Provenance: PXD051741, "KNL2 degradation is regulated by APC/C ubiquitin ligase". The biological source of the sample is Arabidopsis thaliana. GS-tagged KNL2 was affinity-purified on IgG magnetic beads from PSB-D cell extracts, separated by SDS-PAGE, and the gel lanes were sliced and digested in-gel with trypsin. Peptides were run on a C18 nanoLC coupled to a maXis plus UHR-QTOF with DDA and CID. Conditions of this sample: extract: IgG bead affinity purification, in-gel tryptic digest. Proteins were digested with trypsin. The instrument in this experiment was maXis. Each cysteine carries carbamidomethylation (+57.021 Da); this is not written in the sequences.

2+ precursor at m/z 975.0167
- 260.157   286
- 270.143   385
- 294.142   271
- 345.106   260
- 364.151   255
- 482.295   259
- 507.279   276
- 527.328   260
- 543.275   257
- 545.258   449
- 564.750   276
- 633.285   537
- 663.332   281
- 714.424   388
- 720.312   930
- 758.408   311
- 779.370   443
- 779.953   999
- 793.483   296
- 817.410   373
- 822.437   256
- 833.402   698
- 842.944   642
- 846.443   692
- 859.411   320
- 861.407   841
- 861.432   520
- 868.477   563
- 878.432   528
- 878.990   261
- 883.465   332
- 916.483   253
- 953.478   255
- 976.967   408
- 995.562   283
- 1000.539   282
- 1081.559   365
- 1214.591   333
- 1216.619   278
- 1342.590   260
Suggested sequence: ATGLSDPLIKPEVSFEVF [60%]
Neutral mass: 1948.019 Da
Peak assignments: 545.258 (b6), 842.944 (b16^2), 868.477 (b9), 883.465 (b17-H2O^2), 1081.559 (y9)